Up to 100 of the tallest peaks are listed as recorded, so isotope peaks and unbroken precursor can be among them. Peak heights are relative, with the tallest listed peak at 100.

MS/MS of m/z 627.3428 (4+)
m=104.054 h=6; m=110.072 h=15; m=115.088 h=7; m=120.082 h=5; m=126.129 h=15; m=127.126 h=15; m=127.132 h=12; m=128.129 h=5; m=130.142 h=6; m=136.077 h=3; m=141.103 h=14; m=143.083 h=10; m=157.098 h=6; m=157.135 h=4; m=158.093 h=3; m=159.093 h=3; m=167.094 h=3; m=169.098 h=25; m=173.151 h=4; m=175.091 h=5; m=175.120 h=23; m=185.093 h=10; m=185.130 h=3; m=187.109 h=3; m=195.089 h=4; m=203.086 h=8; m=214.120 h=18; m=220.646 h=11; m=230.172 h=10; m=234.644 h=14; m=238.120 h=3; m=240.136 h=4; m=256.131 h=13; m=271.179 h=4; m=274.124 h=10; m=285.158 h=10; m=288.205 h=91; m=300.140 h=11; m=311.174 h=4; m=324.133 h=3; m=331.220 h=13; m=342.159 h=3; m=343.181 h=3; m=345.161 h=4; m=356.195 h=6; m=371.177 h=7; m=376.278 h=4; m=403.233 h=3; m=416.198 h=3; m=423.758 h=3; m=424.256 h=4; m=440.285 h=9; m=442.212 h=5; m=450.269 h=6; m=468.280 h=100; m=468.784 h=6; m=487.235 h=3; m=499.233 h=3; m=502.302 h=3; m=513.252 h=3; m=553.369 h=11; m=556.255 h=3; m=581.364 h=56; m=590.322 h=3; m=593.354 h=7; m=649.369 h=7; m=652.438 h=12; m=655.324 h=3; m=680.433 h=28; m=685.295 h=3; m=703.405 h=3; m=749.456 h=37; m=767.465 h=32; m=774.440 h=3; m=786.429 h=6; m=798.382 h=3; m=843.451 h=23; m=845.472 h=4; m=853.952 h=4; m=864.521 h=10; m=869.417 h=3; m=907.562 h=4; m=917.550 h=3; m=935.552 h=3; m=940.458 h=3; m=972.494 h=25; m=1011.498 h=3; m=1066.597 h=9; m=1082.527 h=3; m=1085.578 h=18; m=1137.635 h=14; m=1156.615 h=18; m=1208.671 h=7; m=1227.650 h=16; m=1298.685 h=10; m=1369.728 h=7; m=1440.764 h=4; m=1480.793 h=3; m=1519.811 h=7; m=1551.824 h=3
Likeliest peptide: [TMT6plex]-THLVSPAMAAAAAIEGHFVDIR
Chance of being right: 0.99
Mods: a TMT 6/10/11-plex tag on the N-terminus
Chemical formula: C109[13C]4H181N30[15N]O31S
Calculated monoisotopic mass: 2505.3365 Da
Mass error: +2.2 ppm
Cleavages seen: 21 of 21
Source protein: 3-isopropylmalate dehydratase large subunit (leuC3, Q0K8G8)
Observed mass: 2505.342 Da
Annotation: 468.280 b2, 288.205 y2, 581.364 b3, 749.456 b5-H2O, 767.465 b5, 680.433 b4, 169.098 internal PA, 972.494 y8, 843.451 y7, 175.120 y1, 1156.615 y10, 1085.578 y9, 214.120 internal AAA, 1227.650 y11, 110.072 imm H, 126.129 tag reporter, 127.126 tag reporter, 1137.635 b9, 234.644 b2^2, 141.103 internal PA-CO, 256.131 internal SPA, 331.220 b1, 652.438 a4, 127.132 tag reporter, 553.369 a3, 300.140 internal PAM, 274.124 internal AMA, 185.093 internal SP, 230.172 tag ion, 285.158 internal AAAA, 1298.685 y12, 864.521 b6, 143.083 internal AA, 1066.597 b8, 440.285 a2, 203.086 internal AM, 1369.728 y13, 115.088 internal AA-CO, 649.369 y5, 371.177 internal PAMA, 1208.671 b10, 450.269 b2-H2O, 104.054 imm M, 130.142 tag reporter, 786.429 y6, 157.098 internal SP-CO, 128.129 tag reporter, 442.212 internal PAMAA, 120.082 imm F, 175.091 internal AM-CO, 195.089 internal GH, 1440.764 y14, 157.135 internal AI-CO, 345.161 internal AMAA, 271.179 y2-NH3, 907.562 a7, 238.120 internal SPA-H2O, 513.252 internal PAMAAA, 499.233 internal HFVD, 403.233 y3, 502.302 y4, 167.094 internal GH-CO, 935.552 b7, 342.159 internal GHF, 917.550 b7-H2O, 185.130 internal AI, 324.133 internal EGH, 158.093 y1-NH3, 187.109 internal VS, 423.758 b6-H2O^2

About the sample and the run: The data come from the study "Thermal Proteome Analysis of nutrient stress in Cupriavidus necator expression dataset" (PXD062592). The sample analysed here came from Cupriavidus necator H16. Sample conditions: strain: H16; material: cells. Digestion protease: trypsin. MS/MS acquired on Q Exactive. Note that fragments of known charge are reported as if singly charged.